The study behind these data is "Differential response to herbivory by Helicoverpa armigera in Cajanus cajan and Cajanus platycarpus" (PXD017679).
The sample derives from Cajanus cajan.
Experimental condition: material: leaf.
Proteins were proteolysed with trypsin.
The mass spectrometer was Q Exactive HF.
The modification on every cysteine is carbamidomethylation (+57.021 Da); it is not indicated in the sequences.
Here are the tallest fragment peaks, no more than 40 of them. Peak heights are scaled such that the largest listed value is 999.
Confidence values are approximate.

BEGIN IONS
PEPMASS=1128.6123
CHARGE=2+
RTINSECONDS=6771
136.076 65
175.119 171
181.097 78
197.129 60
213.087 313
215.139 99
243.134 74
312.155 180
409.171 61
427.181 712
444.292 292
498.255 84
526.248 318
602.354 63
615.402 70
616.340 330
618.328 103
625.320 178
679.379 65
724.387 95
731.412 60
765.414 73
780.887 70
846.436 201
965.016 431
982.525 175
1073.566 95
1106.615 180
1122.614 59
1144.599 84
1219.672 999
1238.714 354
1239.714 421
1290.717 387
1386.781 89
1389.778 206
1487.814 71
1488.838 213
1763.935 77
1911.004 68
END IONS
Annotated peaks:
Imm-Y 136.076
a2 215.139
b2 243.134
PDV internal 312.155
PDVD internal 427.181
PDVDV internal 526.248
y5 602.354
PPFLY internal 618.328
PDVDVV internal 625.320
PPFLYI internal 731.412
y6 765.414
y9 1122.614
y10 1219.672
y11 1290.717
y12 1389.778
y13 1488.838
Proposed peptide: LEPDVDVVVAPPFLYIDQVK - 0.90
Modified residues: none
Calculated mass: 2255.2089 Da
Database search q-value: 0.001
Taxon: Cajanus cajan
Precursor neutral mass: 2255.210 Da
Residues the ladder does not order: L1-E2, P3-V7, P12-L14, I16-K20